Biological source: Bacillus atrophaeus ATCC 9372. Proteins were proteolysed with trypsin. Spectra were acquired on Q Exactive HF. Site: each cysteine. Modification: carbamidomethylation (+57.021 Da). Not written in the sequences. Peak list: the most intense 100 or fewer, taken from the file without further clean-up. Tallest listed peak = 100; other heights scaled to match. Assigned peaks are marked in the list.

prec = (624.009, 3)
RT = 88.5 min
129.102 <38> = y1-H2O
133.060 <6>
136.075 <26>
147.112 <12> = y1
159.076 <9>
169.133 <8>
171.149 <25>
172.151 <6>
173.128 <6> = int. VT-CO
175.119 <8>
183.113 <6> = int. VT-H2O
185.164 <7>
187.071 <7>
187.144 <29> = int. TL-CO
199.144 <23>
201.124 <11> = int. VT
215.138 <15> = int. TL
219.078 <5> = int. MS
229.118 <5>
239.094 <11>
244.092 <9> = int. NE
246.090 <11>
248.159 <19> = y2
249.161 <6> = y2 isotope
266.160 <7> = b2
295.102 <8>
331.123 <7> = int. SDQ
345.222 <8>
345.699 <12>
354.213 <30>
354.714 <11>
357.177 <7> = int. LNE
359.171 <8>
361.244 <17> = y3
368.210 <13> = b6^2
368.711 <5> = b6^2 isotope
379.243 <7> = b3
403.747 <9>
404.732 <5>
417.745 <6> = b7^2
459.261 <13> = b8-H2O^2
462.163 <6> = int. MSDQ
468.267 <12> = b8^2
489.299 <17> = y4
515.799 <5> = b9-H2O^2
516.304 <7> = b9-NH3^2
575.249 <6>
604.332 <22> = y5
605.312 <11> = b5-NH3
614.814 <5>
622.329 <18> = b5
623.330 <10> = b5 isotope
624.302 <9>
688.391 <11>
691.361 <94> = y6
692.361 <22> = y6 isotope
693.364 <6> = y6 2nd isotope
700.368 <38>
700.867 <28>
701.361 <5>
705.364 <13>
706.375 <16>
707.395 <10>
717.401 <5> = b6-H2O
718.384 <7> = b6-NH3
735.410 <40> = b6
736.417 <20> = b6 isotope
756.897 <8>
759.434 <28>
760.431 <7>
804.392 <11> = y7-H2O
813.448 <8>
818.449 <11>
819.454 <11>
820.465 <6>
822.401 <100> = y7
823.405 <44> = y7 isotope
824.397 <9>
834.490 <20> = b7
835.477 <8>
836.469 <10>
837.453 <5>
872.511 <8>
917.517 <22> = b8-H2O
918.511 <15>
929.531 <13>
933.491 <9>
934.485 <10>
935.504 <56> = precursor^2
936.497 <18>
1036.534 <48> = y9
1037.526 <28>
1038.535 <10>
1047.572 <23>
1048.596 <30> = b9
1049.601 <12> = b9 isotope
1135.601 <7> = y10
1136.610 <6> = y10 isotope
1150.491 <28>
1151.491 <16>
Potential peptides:
1. KHLNEIVTLMSDQLTK (high)
Modifications: none; Matched intensity: 57%; Source protein: ClpC (BATR1942_19040, A0ABN3ZFB9); Taxon: Bacillus atrophaeus; Precursor neutral mass: 1869.005 Da